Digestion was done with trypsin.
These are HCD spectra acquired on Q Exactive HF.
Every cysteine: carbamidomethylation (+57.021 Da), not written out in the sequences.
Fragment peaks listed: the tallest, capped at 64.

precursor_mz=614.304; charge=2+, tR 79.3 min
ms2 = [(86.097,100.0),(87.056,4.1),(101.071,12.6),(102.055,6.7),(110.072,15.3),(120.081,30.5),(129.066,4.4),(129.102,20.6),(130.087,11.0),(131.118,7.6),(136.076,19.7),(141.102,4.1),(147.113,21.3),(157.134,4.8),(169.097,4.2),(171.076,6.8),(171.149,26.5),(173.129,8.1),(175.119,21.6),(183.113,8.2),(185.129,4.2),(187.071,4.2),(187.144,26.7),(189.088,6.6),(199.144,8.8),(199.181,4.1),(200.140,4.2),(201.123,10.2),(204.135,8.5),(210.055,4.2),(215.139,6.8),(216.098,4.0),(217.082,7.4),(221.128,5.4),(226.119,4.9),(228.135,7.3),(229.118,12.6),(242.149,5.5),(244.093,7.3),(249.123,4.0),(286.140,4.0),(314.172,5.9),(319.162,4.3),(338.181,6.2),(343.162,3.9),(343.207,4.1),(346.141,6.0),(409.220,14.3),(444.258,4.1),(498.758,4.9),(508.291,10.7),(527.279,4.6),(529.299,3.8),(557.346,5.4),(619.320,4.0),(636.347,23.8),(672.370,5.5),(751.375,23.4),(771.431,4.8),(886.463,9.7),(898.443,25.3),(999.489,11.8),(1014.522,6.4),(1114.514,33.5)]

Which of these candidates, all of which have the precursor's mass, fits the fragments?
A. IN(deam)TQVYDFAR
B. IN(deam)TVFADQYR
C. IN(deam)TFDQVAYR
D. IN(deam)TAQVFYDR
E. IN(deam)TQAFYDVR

Chosen: C (IN(deam)TFDQVAYR).

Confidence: high
Fragment annotation: {"L/I immonium": 86.10, "Q immonium": 101.07, "F immonium": 120.08, "Y immonium": 136.08, "y1": 175.12, "int(N(deam)T-CO)": 189.09, "int(QV-CO)": 200.14, "a2": 201.12, "int(DQ-CO)": 216.10, "int(N(deam)T)": 217.08, "int(TF-CO)": 221.13, "int(QV)": 228.14, "b2": 229.12, "int(DQ)": 244.09, "int(TF)": 249.12, "y2": 338.18, "int(DQV)": 343.16, "y3": 409.22, "y4": 508.29, "y5-NH3": 619.32, "y5": 636.35, "y6": 751.38, "y7": 898.44, "y8": 999.49, "y9": 1114.51}